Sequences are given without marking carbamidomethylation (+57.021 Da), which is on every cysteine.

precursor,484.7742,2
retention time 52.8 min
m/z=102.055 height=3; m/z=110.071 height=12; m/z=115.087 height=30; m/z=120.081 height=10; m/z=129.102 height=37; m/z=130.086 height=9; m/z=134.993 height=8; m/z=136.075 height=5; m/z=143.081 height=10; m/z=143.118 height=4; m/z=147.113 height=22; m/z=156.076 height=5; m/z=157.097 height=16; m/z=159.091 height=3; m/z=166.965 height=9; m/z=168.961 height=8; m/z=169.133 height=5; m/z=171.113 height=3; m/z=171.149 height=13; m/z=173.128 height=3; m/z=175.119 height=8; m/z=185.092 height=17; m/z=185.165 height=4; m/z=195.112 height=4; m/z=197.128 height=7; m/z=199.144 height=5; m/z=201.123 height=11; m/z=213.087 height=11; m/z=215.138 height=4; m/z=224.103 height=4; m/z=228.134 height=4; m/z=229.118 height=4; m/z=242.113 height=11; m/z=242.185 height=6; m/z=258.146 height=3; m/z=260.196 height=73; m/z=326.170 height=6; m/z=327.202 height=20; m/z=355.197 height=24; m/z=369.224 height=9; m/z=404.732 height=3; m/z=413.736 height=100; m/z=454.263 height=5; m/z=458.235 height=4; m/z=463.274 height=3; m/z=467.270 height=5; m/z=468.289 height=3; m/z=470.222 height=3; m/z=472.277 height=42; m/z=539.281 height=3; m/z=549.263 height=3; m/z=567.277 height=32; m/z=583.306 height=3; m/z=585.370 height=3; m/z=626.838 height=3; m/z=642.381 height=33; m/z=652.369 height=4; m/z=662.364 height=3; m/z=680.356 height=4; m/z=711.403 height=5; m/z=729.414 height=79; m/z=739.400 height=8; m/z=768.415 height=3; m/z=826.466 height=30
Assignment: [Carbamyl]-VPSGLPDLK
Confidence: 99%
PTMs: carbamylation on the N-terminus; Bonds covered: 6 of 8; From protein: Biglycan (BGN, P21810); Residues: 292-300; Observed mass: 967.534 Da; Order not fixed by the main ion series: G4-L5, P6-D7
Ions assigned: {"y8++": 413.736, "y7+": 729.414, "y2+": 260.196, "y4+": 472.277, "y1-H2O+": 129.102, "y6+": 642.381, "internal PSGLPD": 567.277, "a1+": 115.087, "y8+": 826.466, "internal PSGL": 355.197, "y1+": 147.113, "internal PS": 185.092, "internal PS-CO": 157.097, "internal PSG": 242.113, "internal DL-CO": 201.123, "internal PD": 213.087, "b1+": 143.081, "y1-NH3+": 130.086, "y2-H2O+": 242.185, "internal LPD": 326.170, "y4-H2O+": 454.263, "y7-H2O+": 711.403, "internal DL": 229.118, "internal GL-CO": 143.118, "internal PSG-H2O": 224.103, "y8-H2O++": 404.732, "internal SGL": 258.146, "internal GL": 171.113}

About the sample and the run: This one is from Homo sapiens. Conditions of this sample: run type: fraction series; material: ureter tissue; clinical group: healthy; extract: whole tissue protein extract, OFFGel isoelectric focusing prefractionation, tryptic digest; method: Q Exactive, 120 min reversed-phase gradient, DDA; fraction: OFFGel fraction 9. Protein digestion was performed with trypsin. Peptides were fragmented with HCD.